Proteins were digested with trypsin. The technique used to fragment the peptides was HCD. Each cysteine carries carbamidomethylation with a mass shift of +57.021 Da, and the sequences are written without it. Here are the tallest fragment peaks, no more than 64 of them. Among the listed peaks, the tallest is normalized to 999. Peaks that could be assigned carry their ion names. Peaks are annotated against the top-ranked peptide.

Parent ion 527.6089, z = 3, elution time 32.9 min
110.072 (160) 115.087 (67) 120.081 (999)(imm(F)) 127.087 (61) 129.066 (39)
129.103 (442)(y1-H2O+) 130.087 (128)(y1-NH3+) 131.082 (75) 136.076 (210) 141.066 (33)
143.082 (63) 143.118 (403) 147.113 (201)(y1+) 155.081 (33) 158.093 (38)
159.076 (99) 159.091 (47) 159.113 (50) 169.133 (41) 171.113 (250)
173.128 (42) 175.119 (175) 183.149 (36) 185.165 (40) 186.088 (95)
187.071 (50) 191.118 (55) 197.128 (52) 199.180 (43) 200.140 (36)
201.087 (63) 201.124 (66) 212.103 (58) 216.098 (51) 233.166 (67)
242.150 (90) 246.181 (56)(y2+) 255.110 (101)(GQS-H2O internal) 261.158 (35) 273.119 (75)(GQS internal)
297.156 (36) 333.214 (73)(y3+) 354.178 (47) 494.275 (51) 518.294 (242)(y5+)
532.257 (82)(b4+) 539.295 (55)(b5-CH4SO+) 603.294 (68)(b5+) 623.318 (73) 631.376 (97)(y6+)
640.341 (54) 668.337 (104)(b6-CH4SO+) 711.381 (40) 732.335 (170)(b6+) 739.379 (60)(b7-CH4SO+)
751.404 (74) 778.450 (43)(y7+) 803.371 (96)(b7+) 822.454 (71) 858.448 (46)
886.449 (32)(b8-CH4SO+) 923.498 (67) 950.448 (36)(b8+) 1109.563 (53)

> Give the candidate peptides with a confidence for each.
1) M[Oxidation]REVAEAFLGQSVK: 0.99